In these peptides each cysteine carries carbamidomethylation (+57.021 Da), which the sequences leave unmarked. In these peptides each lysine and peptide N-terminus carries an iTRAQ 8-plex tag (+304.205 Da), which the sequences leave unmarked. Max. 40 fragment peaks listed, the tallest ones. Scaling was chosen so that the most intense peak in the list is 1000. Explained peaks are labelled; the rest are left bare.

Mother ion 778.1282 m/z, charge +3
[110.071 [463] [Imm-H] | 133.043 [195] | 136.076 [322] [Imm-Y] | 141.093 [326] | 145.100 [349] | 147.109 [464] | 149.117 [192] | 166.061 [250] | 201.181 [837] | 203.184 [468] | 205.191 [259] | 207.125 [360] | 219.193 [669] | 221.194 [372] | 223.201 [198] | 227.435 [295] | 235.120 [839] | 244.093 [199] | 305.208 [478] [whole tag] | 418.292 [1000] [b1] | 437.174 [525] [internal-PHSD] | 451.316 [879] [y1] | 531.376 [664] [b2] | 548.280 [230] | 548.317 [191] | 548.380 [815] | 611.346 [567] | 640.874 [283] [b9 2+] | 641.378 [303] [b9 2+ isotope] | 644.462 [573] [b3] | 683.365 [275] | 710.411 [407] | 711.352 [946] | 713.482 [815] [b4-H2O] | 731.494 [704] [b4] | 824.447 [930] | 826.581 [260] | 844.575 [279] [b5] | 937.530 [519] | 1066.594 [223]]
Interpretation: LLLSIPHSDLLDYPK - 99%
PTMs: only the fixed ones; Chemical formula: C95[13C]14H178N24[15N]2O29; Matched intensity: 39%; Bonds covered: 7 of 14; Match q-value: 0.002; Measured neutral mass: 2331.363 Da

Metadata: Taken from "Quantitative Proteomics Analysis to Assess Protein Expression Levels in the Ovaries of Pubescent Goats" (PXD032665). The origin of the sample is Capra hircus. Sample conditions: strain: Anhui white goat; material: ovary; itraq mix: prepubertal and pubertal ovaries. Enzyme used for proteolysis: trypsin. Instrument | Q Exactive HF.